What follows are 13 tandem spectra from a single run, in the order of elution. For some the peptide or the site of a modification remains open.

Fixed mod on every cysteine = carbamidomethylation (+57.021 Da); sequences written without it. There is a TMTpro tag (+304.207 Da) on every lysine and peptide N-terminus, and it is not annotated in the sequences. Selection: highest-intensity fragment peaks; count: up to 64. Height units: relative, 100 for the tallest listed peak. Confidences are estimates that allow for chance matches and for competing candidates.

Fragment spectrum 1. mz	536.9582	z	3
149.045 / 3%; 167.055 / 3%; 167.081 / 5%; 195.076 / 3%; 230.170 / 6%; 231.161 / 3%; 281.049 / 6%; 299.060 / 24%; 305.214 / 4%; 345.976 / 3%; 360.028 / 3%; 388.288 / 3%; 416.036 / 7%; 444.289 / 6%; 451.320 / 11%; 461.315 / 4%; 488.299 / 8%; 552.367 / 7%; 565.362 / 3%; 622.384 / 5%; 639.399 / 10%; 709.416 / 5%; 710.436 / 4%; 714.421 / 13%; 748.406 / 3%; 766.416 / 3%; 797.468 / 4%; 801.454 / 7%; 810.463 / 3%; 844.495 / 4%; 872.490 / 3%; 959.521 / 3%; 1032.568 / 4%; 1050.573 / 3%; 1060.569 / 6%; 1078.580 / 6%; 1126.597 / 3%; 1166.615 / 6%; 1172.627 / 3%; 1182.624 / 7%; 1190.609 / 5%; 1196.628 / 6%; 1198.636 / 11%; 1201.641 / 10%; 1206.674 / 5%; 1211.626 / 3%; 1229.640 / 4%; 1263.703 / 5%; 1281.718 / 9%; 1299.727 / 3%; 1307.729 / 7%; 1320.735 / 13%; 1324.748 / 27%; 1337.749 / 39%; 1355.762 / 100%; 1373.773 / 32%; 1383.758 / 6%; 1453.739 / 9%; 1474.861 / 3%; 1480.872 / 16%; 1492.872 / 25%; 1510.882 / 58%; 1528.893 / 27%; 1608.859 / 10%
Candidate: RPSS[+79.9663]SASTK
Confidence: 55%
Next best: RPS[+79.9663]SSASTK - 30%
Too few site-determining ions to place the modification firmly.
Peak labels, assuming the first:
mz,ion
451.320,y1 +K
552.367,y2 +T
639.399,y3 +S
710.436,y4 +A
797.468,y5 +S
461.315,b1 +R
231.161,b1(2+)
1050.573,y8-H3PO4
714.421,b4-H3PO4
801.454,b5-H3PO4
872.490,b6-H3PO4
959.521,b7-H3PO4
1060.569,b8-H3PO4
1608.859,p
305.214,intact tag

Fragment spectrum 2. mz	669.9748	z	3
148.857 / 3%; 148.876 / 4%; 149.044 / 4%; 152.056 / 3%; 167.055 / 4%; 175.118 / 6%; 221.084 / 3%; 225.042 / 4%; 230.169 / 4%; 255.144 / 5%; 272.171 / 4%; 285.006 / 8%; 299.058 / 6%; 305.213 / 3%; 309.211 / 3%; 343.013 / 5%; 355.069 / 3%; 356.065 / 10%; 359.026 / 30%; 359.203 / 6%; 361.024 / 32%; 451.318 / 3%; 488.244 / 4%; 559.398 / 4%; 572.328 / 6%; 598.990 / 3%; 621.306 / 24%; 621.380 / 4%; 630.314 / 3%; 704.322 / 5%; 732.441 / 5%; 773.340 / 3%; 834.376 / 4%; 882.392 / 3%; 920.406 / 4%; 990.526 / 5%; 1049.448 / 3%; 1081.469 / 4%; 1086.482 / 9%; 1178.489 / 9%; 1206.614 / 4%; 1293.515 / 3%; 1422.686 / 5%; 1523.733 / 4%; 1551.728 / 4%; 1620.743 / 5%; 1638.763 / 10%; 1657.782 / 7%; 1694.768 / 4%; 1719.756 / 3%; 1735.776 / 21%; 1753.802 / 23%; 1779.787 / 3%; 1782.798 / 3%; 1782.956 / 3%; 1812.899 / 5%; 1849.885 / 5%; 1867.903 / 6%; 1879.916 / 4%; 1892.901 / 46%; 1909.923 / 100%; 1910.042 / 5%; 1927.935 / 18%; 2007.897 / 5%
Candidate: RRDEEFS[+79.9663]SEESPR
Confidence: 95%
Chemical formula: C73[13C]7H128N23[15N]2O33P; Precursor error: +0.3 ppm; Share of listed intensity explained: 18%; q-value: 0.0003
Peak labels:
mz,ion
175.118,y1 +R
272.171,y2 +P
359.203,y3 +S
488.244,y4 +E
704.322,y6 +SE
309.211,b2(2+) +RR
732.441,b3 +D
990.526,b5 +EE
255.144,y2-NH3
773.340,y7-H3PO4
920.406,y8-H3PO4
1049.448,y9-H3PO4
1178.489,y10-H3PO4
1293.515,y11-H3PO4
1206.614,b7-H3PO4
1422.686,b9-H3PO4
1551.728,b10-H3PO4
1638.763,b11-H3PO4
2007.897,p
305.213,intact tag

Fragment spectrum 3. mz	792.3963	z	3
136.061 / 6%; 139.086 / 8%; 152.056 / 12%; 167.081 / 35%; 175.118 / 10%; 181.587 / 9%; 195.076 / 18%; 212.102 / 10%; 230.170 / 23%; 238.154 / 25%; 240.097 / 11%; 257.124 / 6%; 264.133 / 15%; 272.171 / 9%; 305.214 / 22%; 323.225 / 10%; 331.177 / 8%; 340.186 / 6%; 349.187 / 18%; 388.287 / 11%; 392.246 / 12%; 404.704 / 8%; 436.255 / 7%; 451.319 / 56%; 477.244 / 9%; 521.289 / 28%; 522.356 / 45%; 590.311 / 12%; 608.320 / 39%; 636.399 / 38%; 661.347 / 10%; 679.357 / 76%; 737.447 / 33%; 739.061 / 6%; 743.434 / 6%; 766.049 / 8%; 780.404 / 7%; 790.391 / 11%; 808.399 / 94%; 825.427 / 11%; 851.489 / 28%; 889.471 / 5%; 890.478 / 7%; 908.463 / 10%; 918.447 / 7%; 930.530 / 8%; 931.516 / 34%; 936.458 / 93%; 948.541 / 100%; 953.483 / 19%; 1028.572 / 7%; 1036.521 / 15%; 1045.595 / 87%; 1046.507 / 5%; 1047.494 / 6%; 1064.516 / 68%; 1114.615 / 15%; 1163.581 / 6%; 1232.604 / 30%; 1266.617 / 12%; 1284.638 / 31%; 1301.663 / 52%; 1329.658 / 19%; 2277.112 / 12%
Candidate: SESAEQQVS[+79.9663]PPNTNAK
Confidence: 99%
Chemical formula: C84[13C]14H162N23[15N]4O38P; Precursor error: +0.3 ppm; Share of listed intensity explained: 71%; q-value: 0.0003
Peak labels:
mz,ion
451.319,y1 +K
522.356,y2 +A
636.399,y3 +N
737.447,y4 +T
851.489,y5 +N
948.541,y6 +P
1045.595,y7 +P
392.246,b1 +S
521.289,b2 +E
608.320,b3 +S
679.357,b4 +A
808.399,b5 +E
936.458,b6 +Q
1064.516,b7 +Q
1163.581,b8 +V
930.530,y6-H2O
931.516,y6-NH3
1028.572,y7-NH3
1114.615,y8-H3PO4
590.311,b3-H2O
661.347,b4-H2O
790.391,b5-H2O
918.447,b6-H2O
1046.507,b7-H2O
1047.494,b7-NH3
1232.604,b9-H3PO4
1329.658,b10-H3PO4
780.404,a5
908.463,a6
1036.521,a7
212.102,int. PN
257.124,int. QQ
305.214,intact tag

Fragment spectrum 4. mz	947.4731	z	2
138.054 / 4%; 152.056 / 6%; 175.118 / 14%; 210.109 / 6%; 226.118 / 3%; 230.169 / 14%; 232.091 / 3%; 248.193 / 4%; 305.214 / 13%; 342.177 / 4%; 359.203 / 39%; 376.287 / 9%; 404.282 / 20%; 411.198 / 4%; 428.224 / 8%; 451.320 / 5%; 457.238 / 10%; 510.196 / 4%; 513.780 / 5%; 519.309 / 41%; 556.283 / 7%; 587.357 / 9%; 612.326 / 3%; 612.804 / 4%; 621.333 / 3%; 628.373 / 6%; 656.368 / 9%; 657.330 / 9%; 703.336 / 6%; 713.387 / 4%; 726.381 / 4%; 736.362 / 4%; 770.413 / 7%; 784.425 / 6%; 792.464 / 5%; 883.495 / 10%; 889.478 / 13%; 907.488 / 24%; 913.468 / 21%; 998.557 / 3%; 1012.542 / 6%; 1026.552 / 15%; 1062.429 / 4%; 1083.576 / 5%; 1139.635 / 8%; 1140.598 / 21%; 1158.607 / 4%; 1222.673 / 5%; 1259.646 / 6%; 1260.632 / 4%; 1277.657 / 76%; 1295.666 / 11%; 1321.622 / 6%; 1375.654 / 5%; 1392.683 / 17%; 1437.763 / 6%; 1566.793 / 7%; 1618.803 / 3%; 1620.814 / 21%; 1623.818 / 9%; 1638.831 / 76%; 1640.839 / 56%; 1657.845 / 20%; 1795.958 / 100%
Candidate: VDHGAEIITQS[+79.9663]PSR
Confidence: 99%
Chemical formula: C71[13C]7H130N21[15N]2O29P; Precursor error: -0.1 ppm; Share of listed intensity explained: 46%
Peak labels:
mz,ion
175.118,y1 +R
359.203,y3 +PS
404.282,b1 +V
519.309,b2 +D
656.368,b3 +H
713.387,b4 +G
784.425,b5 +A
913.468,b6 +E
1026.552,b7 +I
513.780,b7(2+)
1139.635,b8 +I
342.177,y3-NH3
428.224,y4-H3PO4
556.283,y5-H3PO4
657.330,y6-H3PO4
770.413,y7-H3PO4
883.495,y8-H3PO4
1012.542,y9-H3PO4
1083.576,y10-H3PO4
1140.598,y11-H3PO4
1277.657,y12-H3PO4
1392.683,y13-H3PO4
1222.673,b9-H2O
1437.763,b11-H3PO4
376.287,a1
628.373,a3
998.557,a7
510.196,int. ITQS[+79.9663]
305.214,intact tag

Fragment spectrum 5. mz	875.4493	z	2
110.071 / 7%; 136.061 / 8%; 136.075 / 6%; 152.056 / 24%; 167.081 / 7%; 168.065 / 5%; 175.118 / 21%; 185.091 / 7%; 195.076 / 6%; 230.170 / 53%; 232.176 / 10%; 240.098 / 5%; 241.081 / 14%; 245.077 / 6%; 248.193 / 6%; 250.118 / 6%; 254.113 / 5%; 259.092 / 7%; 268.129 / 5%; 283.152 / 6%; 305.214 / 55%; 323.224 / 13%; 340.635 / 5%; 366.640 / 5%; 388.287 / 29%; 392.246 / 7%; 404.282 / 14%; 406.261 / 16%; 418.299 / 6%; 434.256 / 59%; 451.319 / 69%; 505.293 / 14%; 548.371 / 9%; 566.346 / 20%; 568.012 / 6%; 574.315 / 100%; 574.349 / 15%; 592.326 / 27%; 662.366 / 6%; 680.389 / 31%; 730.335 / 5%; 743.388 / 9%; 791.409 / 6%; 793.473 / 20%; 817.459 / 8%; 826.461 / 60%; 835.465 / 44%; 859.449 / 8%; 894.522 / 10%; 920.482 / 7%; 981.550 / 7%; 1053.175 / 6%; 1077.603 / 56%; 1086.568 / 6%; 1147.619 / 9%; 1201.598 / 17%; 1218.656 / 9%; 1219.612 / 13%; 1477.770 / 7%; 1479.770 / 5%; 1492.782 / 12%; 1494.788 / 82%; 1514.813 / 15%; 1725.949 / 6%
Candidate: EAS[+79.9663]PSTLNDK
Confidence: 95%
Chemical formula: C59[13C]14H123N14[15N]4O28P; Precursor error: -0.1 ppm; Share of listed intensity explained: 46%; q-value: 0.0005
Peak labels:
mz,ion
451.319,y1 +K
566.346,y2 +D
680.389,y3 +N
793.473,y4 +L
894.522,y5 +T
981.550,y6 +S
434.256,b1 +E
505.293,b2 +A
1147.619,y8-H3PO4
1218.656,y9-H3PO4
574.315,b3-H3PO4
859.449,b6-H3PO4
1086.568,b8-H3PO4
1201.598,b9-H3PO4
406.261,a1
826.461,p-H3PO4(2+)
167.081,int. PS-H2O
185.091,int. PS
305.214,intact tag

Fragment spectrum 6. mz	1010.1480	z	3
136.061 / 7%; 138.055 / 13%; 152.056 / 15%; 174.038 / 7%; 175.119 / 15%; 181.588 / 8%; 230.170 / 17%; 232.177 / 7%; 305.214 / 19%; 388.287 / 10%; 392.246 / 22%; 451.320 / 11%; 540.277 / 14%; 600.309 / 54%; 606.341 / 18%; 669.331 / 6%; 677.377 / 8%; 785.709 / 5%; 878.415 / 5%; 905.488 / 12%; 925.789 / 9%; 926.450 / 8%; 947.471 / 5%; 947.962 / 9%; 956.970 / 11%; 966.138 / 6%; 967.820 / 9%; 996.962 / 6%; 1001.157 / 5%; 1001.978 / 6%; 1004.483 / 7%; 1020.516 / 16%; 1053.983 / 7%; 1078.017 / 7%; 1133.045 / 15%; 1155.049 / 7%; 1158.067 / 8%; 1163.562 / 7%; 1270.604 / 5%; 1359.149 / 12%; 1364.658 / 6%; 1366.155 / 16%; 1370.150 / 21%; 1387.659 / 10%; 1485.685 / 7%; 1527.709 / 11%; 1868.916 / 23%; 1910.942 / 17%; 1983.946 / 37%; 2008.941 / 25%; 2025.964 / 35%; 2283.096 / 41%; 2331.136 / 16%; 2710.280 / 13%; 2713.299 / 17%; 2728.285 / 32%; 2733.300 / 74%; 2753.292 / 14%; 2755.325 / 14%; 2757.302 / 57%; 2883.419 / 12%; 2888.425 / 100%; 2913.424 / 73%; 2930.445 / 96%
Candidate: SVDALDDINRPGSTESGRSS[+79.9663]PPSSGR
Confidence: 75%
Peak labels:
mz,ion
175.119,y1 +R
600.309,y6
392.246,b1 +S
606.341,b3 +VD
677.377,b4 +A
905.488,b6 +LD
1020.516,b7 +D
2710.280,b23
669.331,y7-H3PO4
1527.709,y16-H3PO4
1910.942,y19-H3PO4
2025.964,y20-H3PO4
2331.136,b20-H3PO4
305.214,intact tag

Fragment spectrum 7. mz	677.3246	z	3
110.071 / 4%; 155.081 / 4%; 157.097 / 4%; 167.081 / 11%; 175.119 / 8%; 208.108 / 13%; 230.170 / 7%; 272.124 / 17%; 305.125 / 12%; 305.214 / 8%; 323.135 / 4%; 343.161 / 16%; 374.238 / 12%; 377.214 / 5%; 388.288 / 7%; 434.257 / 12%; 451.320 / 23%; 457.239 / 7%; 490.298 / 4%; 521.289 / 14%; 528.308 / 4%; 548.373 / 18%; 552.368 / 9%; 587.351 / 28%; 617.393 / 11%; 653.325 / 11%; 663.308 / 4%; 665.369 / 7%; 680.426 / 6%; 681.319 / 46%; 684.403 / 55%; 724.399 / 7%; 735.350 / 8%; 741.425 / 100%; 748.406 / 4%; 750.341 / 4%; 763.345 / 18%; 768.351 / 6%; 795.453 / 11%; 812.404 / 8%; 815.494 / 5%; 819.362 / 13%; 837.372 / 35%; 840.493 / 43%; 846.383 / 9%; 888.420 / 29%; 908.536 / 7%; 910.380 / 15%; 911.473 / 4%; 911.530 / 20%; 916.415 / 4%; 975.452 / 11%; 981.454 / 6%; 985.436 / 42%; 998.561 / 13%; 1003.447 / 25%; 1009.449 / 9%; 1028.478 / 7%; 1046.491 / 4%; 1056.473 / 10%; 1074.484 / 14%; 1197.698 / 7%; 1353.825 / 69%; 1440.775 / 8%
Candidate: ESCSS[+79.9663]PSAVGPPLTTR
Confidence: 98%
Chemical formula: C75[13C]7H138N21[15N]2O32PS; Precursor error: +0.4 ppm; Share of listed intensity explained: 45%; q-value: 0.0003
Peak labels:
mz,ion
175.119,y1 +R
377.214,y3 +TT
490.298,y4 +L
587.351,y5 +P
684.403,y6 +P
741.425,y7 +G
840.493,y8 +V
911.530,y9 +A
998.561,y10 +S
434.257,b1 +E
521.289,b2 +S
681.319,b3 +C
768.351,b4 +S
724.399,y7-NH3
663.308,b3-H2O
750.341,b4-H2O
837.372,b5-H3PO4
653.325,a3
155.081,int. GP
157.097,int. VG
305.214,intact tag

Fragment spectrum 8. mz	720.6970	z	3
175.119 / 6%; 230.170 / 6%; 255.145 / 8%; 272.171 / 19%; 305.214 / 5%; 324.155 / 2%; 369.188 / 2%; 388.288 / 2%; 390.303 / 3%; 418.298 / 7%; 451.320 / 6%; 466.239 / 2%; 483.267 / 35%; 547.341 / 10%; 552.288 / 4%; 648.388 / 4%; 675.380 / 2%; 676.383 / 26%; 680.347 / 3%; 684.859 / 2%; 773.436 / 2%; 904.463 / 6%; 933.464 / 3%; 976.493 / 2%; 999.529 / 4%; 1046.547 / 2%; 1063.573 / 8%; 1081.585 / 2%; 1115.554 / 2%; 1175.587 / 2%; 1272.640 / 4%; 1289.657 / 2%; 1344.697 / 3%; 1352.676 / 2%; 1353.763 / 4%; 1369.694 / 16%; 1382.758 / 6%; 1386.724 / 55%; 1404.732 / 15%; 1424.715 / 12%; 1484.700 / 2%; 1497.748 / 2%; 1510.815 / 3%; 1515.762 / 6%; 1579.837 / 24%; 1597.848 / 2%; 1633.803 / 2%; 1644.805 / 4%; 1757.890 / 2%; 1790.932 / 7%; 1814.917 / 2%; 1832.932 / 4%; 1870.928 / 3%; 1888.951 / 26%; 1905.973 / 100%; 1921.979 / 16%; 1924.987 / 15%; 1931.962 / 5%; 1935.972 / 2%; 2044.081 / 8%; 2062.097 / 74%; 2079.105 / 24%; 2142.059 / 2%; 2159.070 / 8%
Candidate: LEEPPELNRQS[+79.9663]PNPR
Confidence: 99%
Chemical formula: C83[13C]7H148N25[15N]2O32P; Precursor error: -0.2 ppm; Share of listed intensity explained: 39%; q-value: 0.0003
Peak labels:
mz,ion
175.119,y1 +R
272.171,y2 +P
483.267,y4 +PN
1484.700,y12
418.298,b1 +L
547.341,b2 +E
676.383,b3 +E
773.436,b4 +P
999.529,b6 +PE
1382.758,b9 +LNR
1510.815,b10 +Q
255.145,y2-NH3
369.188,y3-NH3
466.239,y4-NH3
552.288,y5-H3PO4
680.347,y6-H3PO4
1063.573,y9-H3PO4
1386.724,y12-H3PO4
1515.762,y13-H3PO4
1644.805,y14-H3PO4
1579.837,b11-H3PO4
1790.932,b13-H3PO4
390.303,a1
648.388,a3
324.155,int. EPP
305.214,intact tag

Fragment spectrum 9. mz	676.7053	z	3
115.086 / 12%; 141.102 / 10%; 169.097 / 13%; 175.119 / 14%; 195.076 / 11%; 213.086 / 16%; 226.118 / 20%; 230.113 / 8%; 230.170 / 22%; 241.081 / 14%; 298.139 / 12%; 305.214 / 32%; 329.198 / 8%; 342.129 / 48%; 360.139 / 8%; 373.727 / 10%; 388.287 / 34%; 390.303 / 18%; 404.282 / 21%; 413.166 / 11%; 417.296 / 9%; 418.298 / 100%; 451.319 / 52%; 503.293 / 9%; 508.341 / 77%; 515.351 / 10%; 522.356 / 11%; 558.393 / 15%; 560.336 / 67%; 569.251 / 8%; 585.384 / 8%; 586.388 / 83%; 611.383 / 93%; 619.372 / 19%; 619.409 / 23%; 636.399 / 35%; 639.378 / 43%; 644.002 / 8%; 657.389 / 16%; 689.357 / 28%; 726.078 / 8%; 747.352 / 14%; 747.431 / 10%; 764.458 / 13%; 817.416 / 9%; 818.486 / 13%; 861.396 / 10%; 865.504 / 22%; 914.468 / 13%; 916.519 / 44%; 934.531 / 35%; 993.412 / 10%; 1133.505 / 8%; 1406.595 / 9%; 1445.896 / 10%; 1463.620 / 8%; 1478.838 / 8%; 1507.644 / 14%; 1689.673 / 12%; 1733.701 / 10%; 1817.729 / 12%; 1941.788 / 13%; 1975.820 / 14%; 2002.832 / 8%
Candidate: VSS[+79.9663]PPPTITQQGK
Confidence: 85%
Next best: VS[+79.9663]SPPPTITQQGK - 10%
Too few site-determining ions to place the modification firmly.
Chemical formula: C74[13C]14H149N18[15N]4O29P; Precursor error: -0.4 ppm; Share of listed intensity explained: 26%; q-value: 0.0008
Peak labels, assuming the first:
mz,ion
451.319,y1 +K
508.341,y2 +G
636.399,y3 +Q
764.458,y4 +Q
865.504,y5 +T
404.282,b1 +V
619.372,y3-NH3
747.431,y4-NH3
560.336,b3-H3PO4
657.389,b4-H3PO4
305.214,intact tag

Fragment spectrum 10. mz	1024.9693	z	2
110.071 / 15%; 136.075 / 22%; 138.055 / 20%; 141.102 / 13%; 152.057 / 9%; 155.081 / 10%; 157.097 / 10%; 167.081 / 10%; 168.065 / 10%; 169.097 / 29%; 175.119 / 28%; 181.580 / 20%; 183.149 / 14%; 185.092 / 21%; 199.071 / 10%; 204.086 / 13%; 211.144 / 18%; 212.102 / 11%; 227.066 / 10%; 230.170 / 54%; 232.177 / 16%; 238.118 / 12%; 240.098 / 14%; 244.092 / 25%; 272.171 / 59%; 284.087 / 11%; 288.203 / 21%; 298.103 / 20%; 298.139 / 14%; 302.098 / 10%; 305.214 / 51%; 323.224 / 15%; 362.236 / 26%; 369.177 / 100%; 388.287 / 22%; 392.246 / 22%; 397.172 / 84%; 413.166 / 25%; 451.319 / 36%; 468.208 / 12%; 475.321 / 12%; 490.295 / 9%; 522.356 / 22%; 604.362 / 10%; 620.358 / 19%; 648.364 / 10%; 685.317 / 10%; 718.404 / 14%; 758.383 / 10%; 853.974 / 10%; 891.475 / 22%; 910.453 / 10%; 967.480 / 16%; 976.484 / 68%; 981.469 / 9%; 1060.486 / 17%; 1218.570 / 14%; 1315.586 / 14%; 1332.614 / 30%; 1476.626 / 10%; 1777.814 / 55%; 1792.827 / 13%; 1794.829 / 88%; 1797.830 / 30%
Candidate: GIASEEGSPMPSYS[+79.9663]PR
Confidence: 55%
Next best: GIASEEGS[+79.9663]PMPSYSPR - 30%; GIASEEGSPMPS[+79.9663]YSPR - 5%
Too few site-determining ions to place the modification firmly.
Peak labels, assuming the first:
mz,ion
175.119,y1 +R
272.171,y2 +P
362.236,b1 +G
475.321,b2 +I
891.475,b6
1060.486,y10-H3PO4
136.075,imm Y
305.214,intact tag

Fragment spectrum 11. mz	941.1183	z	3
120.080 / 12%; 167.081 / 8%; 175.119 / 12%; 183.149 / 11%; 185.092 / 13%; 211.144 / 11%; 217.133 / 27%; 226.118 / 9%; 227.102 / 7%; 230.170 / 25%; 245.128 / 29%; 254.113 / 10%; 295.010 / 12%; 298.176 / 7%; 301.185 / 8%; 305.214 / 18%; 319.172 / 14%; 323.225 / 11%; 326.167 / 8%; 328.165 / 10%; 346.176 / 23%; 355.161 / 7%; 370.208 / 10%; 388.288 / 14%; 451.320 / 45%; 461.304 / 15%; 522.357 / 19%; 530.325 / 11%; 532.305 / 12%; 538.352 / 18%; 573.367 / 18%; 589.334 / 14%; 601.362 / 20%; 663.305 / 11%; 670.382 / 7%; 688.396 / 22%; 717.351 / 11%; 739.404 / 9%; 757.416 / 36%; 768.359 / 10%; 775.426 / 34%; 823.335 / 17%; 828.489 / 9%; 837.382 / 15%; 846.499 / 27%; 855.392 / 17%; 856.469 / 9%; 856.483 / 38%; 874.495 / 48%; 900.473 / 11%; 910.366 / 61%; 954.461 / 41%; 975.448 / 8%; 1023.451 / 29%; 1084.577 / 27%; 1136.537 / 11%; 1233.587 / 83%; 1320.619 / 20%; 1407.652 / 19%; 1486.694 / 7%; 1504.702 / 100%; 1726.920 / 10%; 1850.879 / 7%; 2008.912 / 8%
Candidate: GVS[+79.9663]ASSVPFTPSSPLLSCSQEGSR
Confidence: 99%
Chemical formula: C110[13C]7H191N30[15N]2O44PS; Precursor error: +0.2 ppm; Share of listed intensity explained: 62%
Peak labels:
mz,ion
175.119,y1 +R
319.172,y3 +GS
663.305,y6 +SQE
823.335,y7 +C
910.366,y8 +S
1023.451,y9 +L
1136.537,y10 +L
1233.587,y11 +P
1320.619,y12 +S
1407.652,y13 +S
1504.702,y14 +P
461.304,b2 +GV
1486.694,y14-H2O
530.325,b3-H3PO4
601.362,b4-H3PO4
688.396,b5-H3PO4
768.359,b5-H2O
775.426,b6-H3PO4
855.392,b6-H2O
874.495,b7-H3PO4
954.461,b7-H2O
167.081,int. PS-H2O
183.149,int. PL-CO
185.092,int. PS
211.144,int. PL
217.133,int. PF-CO
245.128,int. PF
298.176,int. SPL
328.165,int. PFT-H2O
346.176,int. PFT
120.080,imm F
305.214,intact tag

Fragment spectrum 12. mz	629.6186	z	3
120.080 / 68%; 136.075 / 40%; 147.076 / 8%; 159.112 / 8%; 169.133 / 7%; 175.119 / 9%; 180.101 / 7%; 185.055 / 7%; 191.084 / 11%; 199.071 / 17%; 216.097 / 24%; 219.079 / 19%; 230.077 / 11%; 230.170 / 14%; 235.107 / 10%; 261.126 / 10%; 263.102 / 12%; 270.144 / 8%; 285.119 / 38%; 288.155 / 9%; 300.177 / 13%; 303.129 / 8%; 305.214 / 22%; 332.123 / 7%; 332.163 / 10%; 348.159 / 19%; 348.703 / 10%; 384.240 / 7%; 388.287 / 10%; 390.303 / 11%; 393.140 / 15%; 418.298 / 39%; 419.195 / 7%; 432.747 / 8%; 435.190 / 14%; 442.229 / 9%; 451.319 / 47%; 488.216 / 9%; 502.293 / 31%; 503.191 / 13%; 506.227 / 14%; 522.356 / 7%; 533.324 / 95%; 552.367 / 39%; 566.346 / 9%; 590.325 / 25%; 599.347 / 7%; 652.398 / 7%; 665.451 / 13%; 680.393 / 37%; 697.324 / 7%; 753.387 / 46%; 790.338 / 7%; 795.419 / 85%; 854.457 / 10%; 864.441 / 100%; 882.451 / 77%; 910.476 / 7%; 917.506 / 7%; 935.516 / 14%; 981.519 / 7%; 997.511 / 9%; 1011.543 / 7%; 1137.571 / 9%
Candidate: IDFDSVSSIM[+15.9949]ASS[+79.9663]Q
Confidence: 60%
Next best: IDFDSVS[+79.9663]SIM[+15.9949]ASSQ - 15%; IDFDSVSSIM[+15.9949]AS[+79.9663]SQ - 15%; IDFDSVSS[+79.9663]IM[+15.9949]ASSQ - 10%
Too few site-determining ions to place the modification firmly.
Peak labels, assuming the first:
mz,ion
147.076,y1 +Q
418.298,b1 +I
533.324,b2 +D
680.393,b3 +F
795.419,b4 +D
882.451,b5 +S
981.519,b6 +V
216.097,y2-H3PO4
303.129,y3-H3PO4
864.441,b5-H2O
1137.571,b8-H2O
390.303,a1
652.398,a3
854.457,a5
191.084,int. M[+15.9949]A-CO
219.079,int. M[+15.9949]A
235.107,int. DF-CO
261.126,int. IM[+15.9949]
263.102,int. DF
270.144,int. SSI-H2O
288.155,int. SSI
332.163,int. IM[+15.9949]A
348.159,int. SIM[+15.9949]
419.195,int. SIM[+15.9949]A
435.190,int. SSIM[+15.9949]
120.080,imm F
305.214,intact tag

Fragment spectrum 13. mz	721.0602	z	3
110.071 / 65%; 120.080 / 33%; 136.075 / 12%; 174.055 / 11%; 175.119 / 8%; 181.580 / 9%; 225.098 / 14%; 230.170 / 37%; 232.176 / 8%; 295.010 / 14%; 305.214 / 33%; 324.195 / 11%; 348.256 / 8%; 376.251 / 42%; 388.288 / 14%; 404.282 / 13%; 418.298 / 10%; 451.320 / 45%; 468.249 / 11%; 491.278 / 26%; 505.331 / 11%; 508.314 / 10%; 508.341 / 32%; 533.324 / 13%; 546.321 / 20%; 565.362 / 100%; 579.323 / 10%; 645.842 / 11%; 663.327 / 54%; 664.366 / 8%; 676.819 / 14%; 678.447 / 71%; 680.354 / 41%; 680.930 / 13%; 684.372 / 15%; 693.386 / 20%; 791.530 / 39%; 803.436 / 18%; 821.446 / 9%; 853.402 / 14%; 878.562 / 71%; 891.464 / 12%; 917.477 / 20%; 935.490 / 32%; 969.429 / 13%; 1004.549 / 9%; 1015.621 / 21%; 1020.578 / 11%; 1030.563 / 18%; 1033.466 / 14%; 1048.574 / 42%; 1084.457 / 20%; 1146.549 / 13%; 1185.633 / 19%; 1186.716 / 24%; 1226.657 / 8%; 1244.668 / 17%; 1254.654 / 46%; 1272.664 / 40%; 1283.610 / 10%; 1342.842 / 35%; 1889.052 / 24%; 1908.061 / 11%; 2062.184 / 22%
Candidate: ATS[+79.9663]FQNLHSLLGGK
Confidence: 80%
Next best: AT[+79.9663]SFQNLHSLLGGK - 20%
Too few site-determining ions to place the modification firmly.
Peak labels, assuming the first:
mz,ion
451.320,y1 +K
508.341,y2 +G
565.362,y3 +G
678.447,y4 +L
791.530,y5 +L
878.562,y6 +S
1015.621,y7 +H
508.314,y7(2+)
376.251,b1 +A
1033.466,b6
1146.549,b7 +L
1283.610,b8 +H
546.321,b3-H3PO4
693.386,b4-H3PO4
821.446,b5-H3PO4
935.490,b6-H3PO4
1048.574,b7-H3PO4
1185.633,b8-H3PO4
1272.664,b9-H3PO4
676.819,b9-H2O(2+)
348.256,a1
225.098,int. HS
110.071,imm H
120.080,imm F
305.214,intact tag

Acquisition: The biological source of the sample is Mus musculus. The sample: material: chondrocytes; extract: phosphopeptide enriched (Fe-NTA); fraction: 12. Digested with trypsin. Acquisition was done on Orbitrap Fusion Lumos.